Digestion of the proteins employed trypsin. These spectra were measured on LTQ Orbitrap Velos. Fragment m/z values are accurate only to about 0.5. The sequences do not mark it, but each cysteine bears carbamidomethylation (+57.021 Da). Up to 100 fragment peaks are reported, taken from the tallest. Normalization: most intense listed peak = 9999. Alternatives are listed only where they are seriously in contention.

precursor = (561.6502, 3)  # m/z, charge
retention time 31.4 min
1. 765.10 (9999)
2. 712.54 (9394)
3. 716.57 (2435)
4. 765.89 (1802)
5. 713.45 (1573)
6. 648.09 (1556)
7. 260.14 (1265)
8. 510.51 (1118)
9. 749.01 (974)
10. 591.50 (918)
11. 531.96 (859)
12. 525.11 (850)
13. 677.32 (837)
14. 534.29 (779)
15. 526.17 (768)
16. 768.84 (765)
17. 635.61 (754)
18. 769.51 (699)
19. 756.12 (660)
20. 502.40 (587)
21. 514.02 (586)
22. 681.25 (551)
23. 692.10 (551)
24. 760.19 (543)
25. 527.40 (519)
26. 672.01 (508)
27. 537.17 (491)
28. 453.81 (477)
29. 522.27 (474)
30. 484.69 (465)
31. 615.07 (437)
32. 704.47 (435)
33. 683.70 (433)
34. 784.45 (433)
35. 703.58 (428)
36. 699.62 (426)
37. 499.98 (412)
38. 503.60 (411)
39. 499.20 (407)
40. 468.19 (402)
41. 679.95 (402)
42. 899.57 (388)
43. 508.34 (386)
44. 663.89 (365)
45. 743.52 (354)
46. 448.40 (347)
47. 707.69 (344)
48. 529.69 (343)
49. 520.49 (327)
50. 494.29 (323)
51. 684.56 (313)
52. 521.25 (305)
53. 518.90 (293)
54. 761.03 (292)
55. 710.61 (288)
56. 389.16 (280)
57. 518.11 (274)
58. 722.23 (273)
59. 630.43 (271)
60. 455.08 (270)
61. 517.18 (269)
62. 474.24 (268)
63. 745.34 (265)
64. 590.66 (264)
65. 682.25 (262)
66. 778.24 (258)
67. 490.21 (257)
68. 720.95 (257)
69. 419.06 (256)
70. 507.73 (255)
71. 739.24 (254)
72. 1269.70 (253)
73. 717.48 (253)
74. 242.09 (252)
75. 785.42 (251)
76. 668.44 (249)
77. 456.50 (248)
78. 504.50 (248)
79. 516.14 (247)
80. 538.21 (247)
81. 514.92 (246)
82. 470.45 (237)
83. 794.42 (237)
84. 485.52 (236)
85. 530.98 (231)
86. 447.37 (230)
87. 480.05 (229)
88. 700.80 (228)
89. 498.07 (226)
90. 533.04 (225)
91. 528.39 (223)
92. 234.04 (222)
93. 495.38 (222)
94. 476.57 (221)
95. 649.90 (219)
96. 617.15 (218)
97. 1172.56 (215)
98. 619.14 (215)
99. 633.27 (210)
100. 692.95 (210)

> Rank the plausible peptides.
GPPHLQIRPPSQDLK
Reliability: 0.90
Runners-up: DGSLELM[Oxidation]VHRRLLK - 0.05

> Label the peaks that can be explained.
765.10 = y13++, 712.54 = b13++, 716.57 = y12++, 648.09 = y11++, 260.14 = y2, 510.51 = y13+++, 591.50 = y10++, 502.40 = b5, 784.45 = y7, 899.57 = b8, 743.52 = b7, 389.16 = b4, 630.43 = b6, 785.42 = y7 M+1

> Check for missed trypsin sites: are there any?
Zero.

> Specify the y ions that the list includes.
y2, y7, y10, y11, y12 and y13.

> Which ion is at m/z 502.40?
Peak at m/z 502.40, assigned b5: the first 5 residues (GPPHL), charge 1+.

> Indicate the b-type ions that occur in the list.
b4, b5, b6, b7, b8 and b13.